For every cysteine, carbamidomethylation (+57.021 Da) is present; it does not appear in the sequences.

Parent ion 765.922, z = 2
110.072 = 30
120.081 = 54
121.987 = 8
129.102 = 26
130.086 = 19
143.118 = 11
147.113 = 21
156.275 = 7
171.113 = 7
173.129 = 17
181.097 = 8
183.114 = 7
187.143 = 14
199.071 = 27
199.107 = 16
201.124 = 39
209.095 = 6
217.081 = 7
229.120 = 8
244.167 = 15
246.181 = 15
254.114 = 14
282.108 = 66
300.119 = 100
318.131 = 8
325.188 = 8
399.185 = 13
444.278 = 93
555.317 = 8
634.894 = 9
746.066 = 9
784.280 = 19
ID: DTTVQSLTLQPTVK, strong
Mods: none
Matched intensity: 61%
Bond coverage: 5 of 13
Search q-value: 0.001
Taxon: Mus musculus
Measured neutral mass: 1529.829 Da
Residues whose order the peaks leave open: D1-T2, V4-Q10, P11-T12
Peak assignments:
b3-H2O+: 300.119
y4+: 444.278
int(TV): 201.124
b2-H2O+: 199.071
y1-H2O+: 129.102
y1+: 147.113
y1-NH3+: 130.086
int(TV-CO): 173.129
int(PT): 199.107
y2+: 246.181
b4-H2O+: 399.185
b3+: 318.131
y5-NH3+: 555.317
int(PT-H2O): 181.097
int(PT-CO): 171.113
int(TV-H2O): 183.114
b2+: 217.081

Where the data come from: Species of origin: Mus musculus. Recorded for this sample: material: heart mitochondria; extract: digitonin, BN-PAGE gel slices. The protein sample was treated with trypsin for digestion. MS used: Q Exactive. Processing: isotope clusters collapsed and converted to charge 1; other peaks left as measured.